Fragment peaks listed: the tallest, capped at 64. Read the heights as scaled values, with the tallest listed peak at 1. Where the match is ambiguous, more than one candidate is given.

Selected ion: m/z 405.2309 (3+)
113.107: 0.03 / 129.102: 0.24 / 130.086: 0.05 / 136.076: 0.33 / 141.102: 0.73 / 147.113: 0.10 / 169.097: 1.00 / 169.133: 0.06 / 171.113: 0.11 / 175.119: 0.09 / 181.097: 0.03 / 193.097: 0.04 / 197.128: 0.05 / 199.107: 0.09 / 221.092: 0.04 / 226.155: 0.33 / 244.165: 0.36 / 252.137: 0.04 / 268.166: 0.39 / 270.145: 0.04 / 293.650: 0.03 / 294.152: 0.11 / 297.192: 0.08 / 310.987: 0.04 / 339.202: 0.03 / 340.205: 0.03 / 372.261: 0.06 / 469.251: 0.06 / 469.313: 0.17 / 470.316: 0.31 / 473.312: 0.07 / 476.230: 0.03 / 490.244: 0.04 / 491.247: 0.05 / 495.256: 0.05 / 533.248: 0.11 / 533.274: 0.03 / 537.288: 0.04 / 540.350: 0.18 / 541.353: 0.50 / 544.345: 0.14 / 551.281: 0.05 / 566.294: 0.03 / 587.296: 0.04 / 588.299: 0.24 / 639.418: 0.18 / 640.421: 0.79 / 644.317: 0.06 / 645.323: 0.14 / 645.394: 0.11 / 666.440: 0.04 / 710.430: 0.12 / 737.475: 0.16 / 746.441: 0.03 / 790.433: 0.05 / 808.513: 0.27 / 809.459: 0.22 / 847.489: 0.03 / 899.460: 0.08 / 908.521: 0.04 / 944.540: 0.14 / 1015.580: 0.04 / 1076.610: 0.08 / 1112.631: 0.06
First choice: TPAPTTTATKPK (confidence 99%)
PTMs: none; Molecular formula: C53H92N14O18; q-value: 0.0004; Protein: Transcriptional repressor ILP1 (LOC107815500, A0AC58U0W8); Neutral mass: 1212.671 Da
What each peak is: y1-H2O = 129.102 | y1-NH3 = 130.086 | y1 = 147.113 | a2 = 171.113 | b2-H2O = 181.097 | b2 = 199.107 | y2-H2O = 226.155 | y2 = 244.165 | b3-H2O = 252.137 | b3 = 270.145 | y3 = 372.261 | y4 = 473.312 | y5 = 544.345 | b6-H2O = 551.281 | y6 = 645.394 | y7 = 746.441 | y8 = 847.489 | y9 = 944.540 | y10 = 1015.580 | y11 = 1112.631

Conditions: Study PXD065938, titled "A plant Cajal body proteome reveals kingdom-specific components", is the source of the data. Taxon: Nicotiana benthamiana. Recorded for this sample: material: leaf nuclear fractions and isolated Cajal bodies; extract: fluorescence-activated sorted nuclei and particles, crosslink reversed; method: label-free, Orbitrap Exploris 480, top20 HCD; pooled peak list. The proteins were cleaved with trypsin. Fragments with a clear isotope pattern were recalculated as singly charged ions.